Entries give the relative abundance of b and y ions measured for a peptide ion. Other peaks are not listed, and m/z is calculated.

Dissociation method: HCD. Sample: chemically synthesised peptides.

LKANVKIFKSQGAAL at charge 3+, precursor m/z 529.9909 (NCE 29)
132.102 | 100 y1+
203.139 | 74 y2+
242.186 | 36 b2+
274.176 | 2 y3+
313.223 | 7 b3+
327.719 | 7 b6++
331.198 | 1 y4+
384.261 | 12 b7++
411.229 | 1 y8++
427.266 | 6 b4+
457.795 | 7 b8++
459.256 | 2 y5+
467.771 | 2 y9++
521.842 | 5 b9++
526.335 | 33 b5+
531.819 | 5 y10++
546.288 | 4 y6+
565.358 | 4 b10++
581.353 | 3 y11++
629.388 | 9 b11++
638.375 | 7 y12++
654.430 | 21 b6+
657.898 | 7 b12++
673.893 | 91 y13++
674.383 | 69 y7+
693.417 | 50 b13++
728.935 | 68 b14++
737.941 | 48 y14++
767.514 | 7 b7+
821.452 | 23 y8+
914.582 | 6 b8+
934.536 | 16 y9+
1042.677 | 3 b9+
1062.631 | 4 y10+
1129.709 | 1 b10+
1161.699 | 1 y11+

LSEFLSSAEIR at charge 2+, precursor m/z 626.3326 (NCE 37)
175.119 | 16 y1+
201.123 | 16 b2+
288.203 | 31 y2+
330.166 | 9 b3+
417.246 | 4 y3+
477.234 | 5 b4+
575.315 | 26 y5+
662.347 | 100 y6+
775.431 | 61 y7+
922.499 | 48 y8+
1051.542 | 19 y9+
1138.574 | 24 y10+

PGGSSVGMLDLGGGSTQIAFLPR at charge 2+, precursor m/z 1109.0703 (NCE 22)
175.119 | 15 y1+
212.103 | 4 b3+
272.172 | 100 y2+
299.135 | 13 b4+
385.256 | 61 y3+
386.167 | 10 b5+
485.235 | 31 b6+
532.324 | 23 y4+
542.257 | 7 b7+
603.361 | 44 y5+
673.297 | 18 b8+
716.445 | 12 y6+
786.381 | 29 b9+
844.504 | 5 y7+
901.408 | 61 b10+
945.552 | 8 y8+
1003.522 | 9 y20++
1014.492 | 27 b11+
1071.514 | 13 b12+
1089.605 | 11 y10+
1128.535 | 5 b13+
1146.627 | 22 y11+
1203.648 | 58 y12+
1316.732 | 42 y13+
1431.759 | 31 y14+
1544.843 | 17 y15+
1614.779 | 9 b18+
1675.884 | 7 y16+
1732.905 | 18 y17+
1832.885 | 10 b20+
1945.969 | 9 b21+

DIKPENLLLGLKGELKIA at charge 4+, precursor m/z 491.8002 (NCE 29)
203.139 | 15 y2+
229.118 | 7 b2+
331.234 | 3 y3+
347.894 | 6 y10+++
349.179 | 7 b6++
357.213 | 1 b3+
379.742 | 4 y7++
405.721 | 6 b7++
436.284 | 3 y8++
444.318 | 2 y4+
462.263 | 2 b8++
464.795 | 51 y9++
521.337 | 100 y10++
536.663 | 2 y15+++
573.361 | 2 y5+
577.879 | 37 y11++
579.361 | 23 y16+++
583.309 | 6 b5+
630.382 | 7 y6+
634.421 | 3 y12++
696.417 | 2 b13++
697.352 | 43 b6+
758.477 | 4 y7+
804.490 | 3 y15++
810.436 | 34 b7+
923.520 | 5 b8+
928.583 | 3 y9+

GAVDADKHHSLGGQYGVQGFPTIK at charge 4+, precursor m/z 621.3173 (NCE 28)
129.066 | 2 b2+
147.113 | 4 y1+
228.134 | 4 b3+
229.652 | 2 y4++
260.197 | 3 y2+
343.161 | 2 b4+
361.245 | 3 y3+
395.727 | 9 y7++
445.261 | 2 y8++
458.297 | 19 y4+
458.557 | 5 b14+++
512.911 | 3 b15+++
529.225 | 2 b6+
531.918 | 15 b16+++
555.303 | 3 y10++
564.941 | 2 b17+++
594.791 | 1 b12++
605.366 | 6 y5+
609.316 | 3 y17+++
623.302 | 3 b13++
626.634 | 3 b19+++
662.387 | 49 y6+
676.354 | 1 y13++
687.331 | 65 b14++
752.378 | 3 y21+++
768.863 | 12 b15++
790.446 | 39 y7+
794.379 | 3 b8+
797.374 | 100 b16++
846.908 | 30 b17++
889.514 | 5 y8+
939.448 | 2 b19++
946.536 | 4 y9+

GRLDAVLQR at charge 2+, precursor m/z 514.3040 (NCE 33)
175.119 | 67 y1+
214.130 | 19 b2+
303.178 | 9 y2+
306.677 | 3 b6++
327.214 | 3 b3+
363.219 | 3 b7++
416.262 | 24 y3+
442.241 | 67 b4+
485.793 | 5 y8++
513.278 | 23 b5+
515.330 | 20 y4+
586.367 | 100 y5+
612.346 | 68 b6+
701.394 | 59 y6+
725.430 | 54 b7+
814.478 | 68 y7+
853.489 | 44 b8+

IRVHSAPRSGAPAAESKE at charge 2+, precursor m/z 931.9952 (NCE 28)
270.192 | 4 b2+
363.187 | 2 y3+
369.261 | 2 b3+
506.320 | 2 b4+
593.352 | 2 b5+
650.865 | 2 b13++
664.389 | 4 b6+
686.384 | 3 b14++
731.357 | 5 y7+
750.905 | 27 b15++
794.421 | 3 b16++
858.469 | 100 b17++
859.416 | 2 y9+
875.453 | 2 y17++
946.448 | 4 y10+
1132.633 | 2 b11+
1199.601 | 4 y12+
1270.639 | 2 y13+
1357.671 | 2 y14+
1593.798 | 4 y16+